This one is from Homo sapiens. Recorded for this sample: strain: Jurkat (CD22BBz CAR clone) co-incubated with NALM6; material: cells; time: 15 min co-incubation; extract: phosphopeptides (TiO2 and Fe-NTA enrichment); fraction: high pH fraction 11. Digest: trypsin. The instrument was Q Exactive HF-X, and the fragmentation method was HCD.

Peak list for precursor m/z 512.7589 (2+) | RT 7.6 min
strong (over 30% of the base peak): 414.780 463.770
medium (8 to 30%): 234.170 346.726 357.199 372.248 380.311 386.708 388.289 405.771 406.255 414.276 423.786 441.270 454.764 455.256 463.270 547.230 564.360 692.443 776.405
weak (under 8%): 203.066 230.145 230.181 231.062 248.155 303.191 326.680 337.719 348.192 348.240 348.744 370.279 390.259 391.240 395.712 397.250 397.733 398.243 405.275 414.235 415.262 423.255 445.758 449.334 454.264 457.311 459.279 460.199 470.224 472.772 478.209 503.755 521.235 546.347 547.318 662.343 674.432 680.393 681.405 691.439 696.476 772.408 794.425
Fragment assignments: 380.311 y3 +PK(+4)K(+4) | 547.318 y4 +S(ph) | 662.343 y5 +D | 397.733 y6^2 +K(+4) | 231.062 b2 +DD | 478.209 b4 +K(+4)D | 449.334 y4-H3PO4 | 564.360 y5-H3PO4 | 696.476 y6-H3PO4 | 348.744 y6-H3PO4^2 | 406.255 y7-H3PO4^2 | 460.199 b4-H2O | 547.230 b5-H3PO4 | 776.405 b7-H3PO4 | 203.066 a2 | 463.770 precursor-H3PO4^2 | 503.755 precursor-H2O^2
Putative peptide: DDK(+4)DS(ph)PK(+4)K(+4)
ID confidence: 99%
Modified residues: a SILAC label on K3, phosphorylation on S5, a SILAC label on K7 and a SILAC label on K8
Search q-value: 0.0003